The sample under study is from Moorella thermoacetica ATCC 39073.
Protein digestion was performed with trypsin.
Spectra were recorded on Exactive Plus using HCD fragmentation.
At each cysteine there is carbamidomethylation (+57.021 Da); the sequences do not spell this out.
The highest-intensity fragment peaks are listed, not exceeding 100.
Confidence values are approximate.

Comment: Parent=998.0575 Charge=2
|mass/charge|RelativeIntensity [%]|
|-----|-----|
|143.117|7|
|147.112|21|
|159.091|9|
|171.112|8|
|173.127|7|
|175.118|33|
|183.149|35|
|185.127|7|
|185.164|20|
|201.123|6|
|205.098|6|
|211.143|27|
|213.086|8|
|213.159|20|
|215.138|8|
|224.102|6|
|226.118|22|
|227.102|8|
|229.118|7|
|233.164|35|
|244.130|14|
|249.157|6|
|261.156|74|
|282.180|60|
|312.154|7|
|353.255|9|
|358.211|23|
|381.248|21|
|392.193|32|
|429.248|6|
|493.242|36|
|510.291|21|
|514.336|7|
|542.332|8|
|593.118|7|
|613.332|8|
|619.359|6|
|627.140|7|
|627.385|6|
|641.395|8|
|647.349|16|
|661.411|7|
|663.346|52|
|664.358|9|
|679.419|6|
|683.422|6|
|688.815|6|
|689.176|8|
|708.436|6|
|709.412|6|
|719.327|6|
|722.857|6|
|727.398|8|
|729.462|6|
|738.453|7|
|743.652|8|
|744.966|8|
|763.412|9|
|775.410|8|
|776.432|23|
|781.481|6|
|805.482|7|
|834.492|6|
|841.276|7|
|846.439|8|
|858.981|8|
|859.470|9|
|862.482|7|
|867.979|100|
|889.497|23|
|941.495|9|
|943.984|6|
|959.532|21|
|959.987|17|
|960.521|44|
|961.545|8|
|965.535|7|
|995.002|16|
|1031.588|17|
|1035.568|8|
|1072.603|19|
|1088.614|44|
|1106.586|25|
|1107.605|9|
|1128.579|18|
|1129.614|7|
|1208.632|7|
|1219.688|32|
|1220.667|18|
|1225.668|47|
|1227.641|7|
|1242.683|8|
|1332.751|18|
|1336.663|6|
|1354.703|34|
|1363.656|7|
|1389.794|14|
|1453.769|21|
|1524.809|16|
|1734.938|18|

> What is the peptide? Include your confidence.
LFPLAVEHGAALIGLTMNK
Chance of being right: 0.99
Lower-ranked matches: none close

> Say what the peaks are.
143.117 → int. AV-CO
147.112 → y1
171.112 → int. AV
183.149 → int. PL-CO
185.127 → int. LA
201.123 → int. VE-CO
211.143 → int. PL
215.138 → int. LT
229.118 → int. VE
233.164 → a2
244.130 → y2-NH3
261.156 → b2
282.180 → int. PLA
358.211 → b3
381.248 → int. PLAV
392.193 → y3
429.248 → int. FPLA
493.242 → y4
510.291 → int. PLAVE
514.336 → a5
542.332 → b5
613.332 → y12^2+
641.395 → b6
647.349 → int. PLAVEH
663.346 → y6
727.398 → y14^2+
776.432 → y7
858.981 → b17-H2O^2+
859.470 → y17-NH3^2+
867.979 → b17^2+
889.497 → b8-H2O
1031.588 → y10
1035.568 → b10
1088.614 → y11
1106.586 → b11
1208.632 → y12-NH3
1219.688 → b12
1225.668 → y12
1332.751 → b13
1354.703 → y13
1389.794 → b14
1453.769 → y14
1524.809 → y15
1734.938 → b17

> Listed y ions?
y1, y3, y4, y6, y7, y10, y11, y12, y13, y14 and y15.

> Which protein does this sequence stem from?
5-methyltetrahydrofolate:corrinoid/iron-sulfur protein co-methyltransferase (acsE, Q46389), residues 108 to 126; the same sequence is also encoded elsewhere (other genes: 1).

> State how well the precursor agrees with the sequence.
The calculated value is m/z 998.0584, and the resulting error is -0.9 ppm.

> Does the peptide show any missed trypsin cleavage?
Missed cleavages: none.